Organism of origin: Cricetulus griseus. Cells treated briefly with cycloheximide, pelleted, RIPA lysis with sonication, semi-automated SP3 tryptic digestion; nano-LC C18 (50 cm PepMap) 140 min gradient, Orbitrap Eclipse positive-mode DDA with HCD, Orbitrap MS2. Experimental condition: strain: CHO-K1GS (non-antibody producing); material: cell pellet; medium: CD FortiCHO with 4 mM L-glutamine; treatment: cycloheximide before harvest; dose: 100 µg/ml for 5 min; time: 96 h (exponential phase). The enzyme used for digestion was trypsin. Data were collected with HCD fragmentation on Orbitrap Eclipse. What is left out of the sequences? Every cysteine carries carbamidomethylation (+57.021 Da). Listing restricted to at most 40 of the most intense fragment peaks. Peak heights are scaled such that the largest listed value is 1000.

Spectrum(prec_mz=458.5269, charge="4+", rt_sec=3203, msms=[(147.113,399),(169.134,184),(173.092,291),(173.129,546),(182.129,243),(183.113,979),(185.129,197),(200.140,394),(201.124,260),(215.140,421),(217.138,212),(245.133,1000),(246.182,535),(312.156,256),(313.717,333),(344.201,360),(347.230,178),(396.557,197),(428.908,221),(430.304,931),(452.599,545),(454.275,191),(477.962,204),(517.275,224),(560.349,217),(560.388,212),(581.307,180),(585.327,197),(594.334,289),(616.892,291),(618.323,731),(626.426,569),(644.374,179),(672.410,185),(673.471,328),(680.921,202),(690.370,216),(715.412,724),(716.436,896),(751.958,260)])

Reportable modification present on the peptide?
Nope.

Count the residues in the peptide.
17 residues long.

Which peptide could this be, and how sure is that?
QVTAAQLHLKDPVAIVK
Confidence: very strong

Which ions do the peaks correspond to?
y1 147.113
internal TA 173.092
internal VT-CO 173.129
internal VT-H2O 183.113
internal AI 185.129
a2 200.140
internal VT 201.124
y2 246.182
b3-NH3 312.156
y6++ 313.717
y4 430.304
y13+++ 477.962
y10++ 560.349
b6-H2O 581.307
b11-H2O++ 594.334
y11++ 616.892
y6 626.426
y12-NH3++ 672.410
y12++ 680.921
y13++ 716.436
y14++ 751.958

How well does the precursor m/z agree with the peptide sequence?
The theoretical value, m/z 458.5255, yields a relative error of +3.1 ppm.

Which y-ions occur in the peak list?
y1, y2, y4, y6, y10, y11, y12, y13 and y14.

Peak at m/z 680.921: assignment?
m/z 680.921 represents y12++, namely the last 12 residues (QLHLKDPVAIVK), charge 2+.